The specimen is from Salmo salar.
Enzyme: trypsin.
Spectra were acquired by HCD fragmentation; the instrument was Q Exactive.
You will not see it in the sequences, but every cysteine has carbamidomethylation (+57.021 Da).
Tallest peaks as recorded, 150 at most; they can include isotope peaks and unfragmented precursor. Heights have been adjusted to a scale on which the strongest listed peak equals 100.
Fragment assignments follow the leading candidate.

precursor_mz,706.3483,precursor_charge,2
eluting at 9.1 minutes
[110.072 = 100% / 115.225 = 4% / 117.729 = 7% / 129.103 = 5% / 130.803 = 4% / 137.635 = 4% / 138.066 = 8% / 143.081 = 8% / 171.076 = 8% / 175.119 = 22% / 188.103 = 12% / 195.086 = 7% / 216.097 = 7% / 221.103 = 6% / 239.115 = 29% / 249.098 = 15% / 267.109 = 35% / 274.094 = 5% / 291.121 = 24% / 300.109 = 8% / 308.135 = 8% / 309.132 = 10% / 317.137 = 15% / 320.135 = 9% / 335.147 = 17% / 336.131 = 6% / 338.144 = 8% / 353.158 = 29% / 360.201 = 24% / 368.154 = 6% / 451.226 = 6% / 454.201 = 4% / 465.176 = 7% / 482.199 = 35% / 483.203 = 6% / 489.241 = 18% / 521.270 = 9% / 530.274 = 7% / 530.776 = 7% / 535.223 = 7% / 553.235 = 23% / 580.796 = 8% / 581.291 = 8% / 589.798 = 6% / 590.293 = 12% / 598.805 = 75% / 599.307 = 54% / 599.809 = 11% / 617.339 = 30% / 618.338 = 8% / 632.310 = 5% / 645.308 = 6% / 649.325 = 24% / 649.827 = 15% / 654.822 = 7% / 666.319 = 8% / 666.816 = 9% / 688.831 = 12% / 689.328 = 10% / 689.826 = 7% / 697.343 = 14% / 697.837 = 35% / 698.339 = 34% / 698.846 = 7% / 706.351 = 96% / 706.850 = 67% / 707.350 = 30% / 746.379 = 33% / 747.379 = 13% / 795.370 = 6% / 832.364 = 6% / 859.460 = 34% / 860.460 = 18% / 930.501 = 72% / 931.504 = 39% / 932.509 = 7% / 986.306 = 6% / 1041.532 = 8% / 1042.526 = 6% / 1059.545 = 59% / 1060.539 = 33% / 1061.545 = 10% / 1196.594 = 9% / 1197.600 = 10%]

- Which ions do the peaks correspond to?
  110.072 is H immonium; 706.351 is p 2+; 598.805 is y10 2+; 930.501 is y8; 706.850 is p 2+ M+1; 1059.545 is y9; 599.307 is y10 2+ M+1; 931.504 is y8 M+1; 267.109 is int. HE; 482.199 is b4; 697.837 is p-NH3 2+; 859.460 is y7; 698.339 is p-NH3 2+ M+1; 1060.539 is y9 M+1; 746.379 is y6; 617.339 is y5; 707.350 is p 2+ M+2; 239.115 is int. TH; 353.158 is b3; 360.201 is y3; 649.325 is y11 2+; 553.235 is b5; 175.119 is y1; 489.241 is y4; 860.460 is y7 M+1; 335.147 is b3-H2O; 649.827 is y11 2+ M+1; 249.098 is int. HE-H2O; 697.343 is p-H2O 2+; 747.379 is y6 M+1; 590.293 is y10-NH3 2+; 188.103 is a2; 599.809 is y10 2+ M+2; 1061.545 is y9 M+2; 1197.600 is y10 M+1; 521.270 is y9-H2O 2+; 1196.594 is y10; 320.135 is int. HEA-H2O; 666.319 is b6; 1041.532 is y9-H2O; 618.338 is y5 M+1; 338.144 is int. HEA; 530.776 is y9 2+ M+1; 216.097 is b2; 530.274 is y9 2+; 465.176 is b4-NH3; 932.509 is y8 M+2; 698.846 is p-NH3 2+ M+2; 535.223 is b5-H2O; 483.203 is b4 M+1; 221.103 is int. TH-H2O; 589.798 is y10-H2O 2+; 1042.526 is y9-H2O M+1; 336.131 is b3-NH3; 795.370 is b7; 451.226 is int. HEAL; 368.154 is int. THE; 454.201 is a4

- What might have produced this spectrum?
    NTHEALEKEANR, confident

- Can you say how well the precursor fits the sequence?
  By calculation the m/z is 706.3499, which means an error of -2.2 ppm.

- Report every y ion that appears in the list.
  y1, y3, y4, y5, y6, y7, y8, y9, y10 and y11.